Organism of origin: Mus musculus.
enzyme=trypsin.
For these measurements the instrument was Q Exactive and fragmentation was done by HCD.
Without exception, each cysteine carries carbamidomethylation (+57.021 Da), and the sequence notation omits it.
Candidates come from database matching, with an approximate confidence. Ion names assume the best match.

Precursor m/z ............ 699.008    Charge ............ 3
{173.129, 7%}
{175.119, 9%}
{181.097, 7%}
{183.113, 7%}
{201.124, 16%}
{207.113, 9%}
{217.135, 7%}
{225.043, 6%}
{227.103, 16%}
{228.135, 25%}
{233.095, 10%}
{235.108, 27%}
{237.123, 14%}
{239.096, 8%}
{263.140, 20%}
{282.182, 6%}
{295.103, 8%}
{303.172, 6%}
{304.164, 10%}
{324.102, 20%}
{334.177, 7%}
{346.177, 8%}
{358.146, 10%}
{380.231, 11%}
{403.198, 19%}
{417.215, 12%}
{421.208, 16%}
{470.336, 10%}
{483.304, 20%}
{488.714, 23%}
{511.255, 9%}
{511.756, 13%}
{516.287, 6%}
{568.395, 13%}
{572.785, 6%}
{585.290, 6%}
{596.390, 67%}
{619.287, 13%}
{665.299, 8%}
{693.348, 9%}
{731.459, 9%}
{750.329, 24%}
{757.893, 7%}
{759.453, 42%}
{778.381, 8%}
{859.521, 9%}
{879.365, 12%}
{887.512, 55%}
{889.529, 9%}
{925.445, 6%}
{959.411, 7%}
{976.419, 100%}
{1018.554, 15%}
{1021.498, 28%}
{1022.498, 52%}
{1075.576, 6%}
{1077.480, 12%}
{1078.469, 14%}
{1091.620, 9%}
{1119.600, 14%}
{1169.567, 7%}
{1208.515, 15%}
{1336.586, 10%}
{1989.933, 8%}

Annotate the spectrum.
- y1, 175.12
- int. PE, 227.10
- int. IN, 228.14
- int. MT, 233.10
- y2, 304.16
- int. PEM, 358.15
- b6^2, 380.23
- b4, 483.30
- y7^2, 488.71
- a5, 568.40
- b5, 596.39
- y4, 619.29
- a6, 731.46
- y5, 750.33
- b6, 759.45
- a7, 859.52
- y6, 879.37
- b7, 887.51
- y7-NH3, 959.41
- y7, 976.42
- b8, 1018.55
- y8, 1077.48
- b9, 1119.60
- y9, 1208.52
- y10, 1336.59

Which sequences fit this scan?
* RVINLYQMTPEMWEER (99%)

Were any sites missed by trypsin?
missed=1; after R1.